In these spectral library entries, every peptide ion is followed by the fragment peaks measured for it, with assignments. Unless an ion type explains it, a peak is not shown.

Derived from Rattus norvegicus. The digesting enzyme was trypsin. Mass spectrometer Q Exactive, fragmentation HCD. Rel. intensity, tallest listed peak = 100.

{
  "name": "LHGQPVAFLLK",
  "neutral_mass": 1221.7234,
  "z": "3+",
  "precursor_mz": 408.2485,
  "mz": [147.113, 169.134, 187.145, 191.119, 195.090, 197.129, 219.113, 233.166, 251.151, 260.197, 261.159, 308.172, 332.196, 373.281, 436.230, 520.345, 533.285, 591.386],
  "I": [81, 34, 33, 21, 10, 9, 55, 13, 47, 42, 19, 23, 41, 30, 100, 13, 15, 54],
  "label": ["y1", "internal-PV-CO", "y3^2", "internal-AF-CO", "internal-HG", "internal-PV", "internal-AF", "internal-FL-CO", "b2", "y2", "internal-FL", "b3", "internal-AFL", "y3", "b4", "y4", "b5", "y5"]
}
Conf.: very strong, 99%

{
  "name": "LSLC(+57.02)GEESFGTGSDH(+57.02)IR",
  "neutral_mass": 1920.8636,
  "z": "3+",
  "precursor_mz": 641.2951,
  "mz": [159.076, 173.128, 175.119, 183.114, 187.072, 201.123, 207.114, 218.060, 235.109, 246.128, 274.122, 288.205, 296.197, 316.116, 347.102, 361.154, 476.143, 482.286, 684.344, 724.823, 725.326, 741.363, 796.333, 804.842, 842.408, 881.412, 882.416, 899.432, 1046.490, 1133.530, 1262.570, 1448.640],
  "I": [17, 90, 59, 19, 19, 79, 22, 25, 12, 18, 27, 30, 36, 10, 42, 10, 13, 49, 16, 23, 24, 60, 12, 34, 43, 11, 12, 100, 43, 52, 20, 15],
  "label": ["internal-GT", "a2", "y1", "b2-H2O", "internal-GE", "b2", "internal-SF-CO", "internal-C(+57.02)G", "internal-SF", "internal-LC(+57.02)-CO", "internal-LC(+57.02)", "y2", "b3-H2O", "internal-GEE", "internal-C(+57.02)GE", "internal-SLC(+57.02)", "internal-C(+57.02)GEE", "y3", "y5", "y13^2", "y13^2 iso1", "y6", "y14-NH3^2", "y14^2", "y7", "y8-H2O", "y8-NH3", "y8", "y9", "y10", "y11", "y13"]
}
Conf.: strong, 90%

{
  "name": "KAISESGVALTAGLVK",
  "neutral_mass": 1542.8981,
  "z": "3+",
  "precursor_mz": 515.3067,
  "mz": [147.112, 230.113, 242.150, 244.165, 246.180, 343.198, 416.287, 487.324, 588.369, 655.336, 673.352, 701.457, 772.424, 843.457],
  "I": [85, 27, 19, 14, 45, 21, 44, 43, 92, 15, 100, 51, 36, 46],
  "label": ["y1", "internal-TAG", "internal-AGL", "y5^2", "y2", "internal-LTAG", "y4", "y5", "y6", "b7-H2O", "b7", "y7", "b8", "b9"]
}
Conf.: very strong, 99%

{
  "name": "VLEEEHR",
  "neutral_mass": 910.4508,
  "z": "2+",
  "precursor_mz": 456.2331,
  "mz": [158.093, 175.119, 185.165, 213.160, 295.152, 312.178, 341.153, 342.201, 406.697, 441.219, 552.255, 553.237, 570.262, 681.295, 682.282, 699.306, 812.390],
  "I": [3, 26, 90, 21, 2, 25, 5, 2, 9, 13, 2, 2, 29, 13, 7, 100, 33],
  "label": ["y1-NH3", "y1", "a2", "b2", "y2-NH3", "y2", "y5-H2O^2", "b3", "y6^2", "y3", "y4-H2O", "y4-NH3", "y4", "y5-H2O", "y5-NH3", "y5", "y6"]
}
Conf.: very strong, 99%